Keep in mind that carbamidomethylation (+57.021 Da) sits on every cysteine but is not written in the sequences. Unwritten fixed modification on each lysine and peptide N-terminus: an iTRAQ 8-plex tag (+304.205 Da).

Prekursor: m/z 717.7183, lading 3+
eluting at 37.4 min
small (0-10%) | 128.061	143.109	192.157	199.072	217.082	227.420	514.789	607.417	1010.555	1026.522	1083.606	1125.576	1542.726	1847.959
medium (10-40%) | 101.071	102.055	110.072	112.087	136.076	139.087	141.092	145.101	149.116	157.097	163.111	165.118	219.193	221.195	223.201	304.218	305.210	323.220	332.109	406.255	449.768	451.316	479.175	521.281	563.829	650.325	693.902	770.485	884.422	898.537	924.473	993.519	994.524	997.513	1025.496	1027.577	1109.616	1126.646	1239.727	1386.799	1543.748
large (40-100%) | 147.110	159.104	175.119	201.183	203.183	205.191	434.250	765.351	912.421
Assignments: y1 (175.119), y2 (607.417), y3 (770.485), y4 (898.537), y4++ (449.768), y5 (1027.577), y6 (1126.646), y6++ (563.829), y7 (1239.727), y8 (1386.799), y8++ (693.902), b1 (434.250), b2 (521.281), b3 (650.325), b4 (765.351), b5 (912.421), b6 (1025.496), y5-NH3 (1010.555), y6-NH3 (1109.616), a1 (406.255), a5 (884.422), a6 (997.513), int(SED) (332.109), int(SEDF) (479.175), imm(Q) (101.071), imm(E) (102.055), imm(R-NH3) (112.087), imm(Y) (136.076), whole tag (305.210)
Proposed peptides:
#1 ESEDFIVEQYKR [0.99]
Modifications: only the fixed ones
Elemental formula: C82[13C]14H151N23[15N]2O30
Calculated mass: 2150.1469 Da
Mass error: -6.4 ppm
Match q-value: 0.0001
Order taken from the database: none

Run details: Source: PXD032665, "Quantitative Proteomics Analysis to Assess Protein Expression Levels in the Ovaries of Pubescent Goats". The sample originates from Capra hircus. Sample details: strain: Anhui white goat; material: ovary; itraq mix: prepubertal and pubertal ovaries. The proteins were cleaved with trypsin. Instrument for these spectra: Q Exactive HF.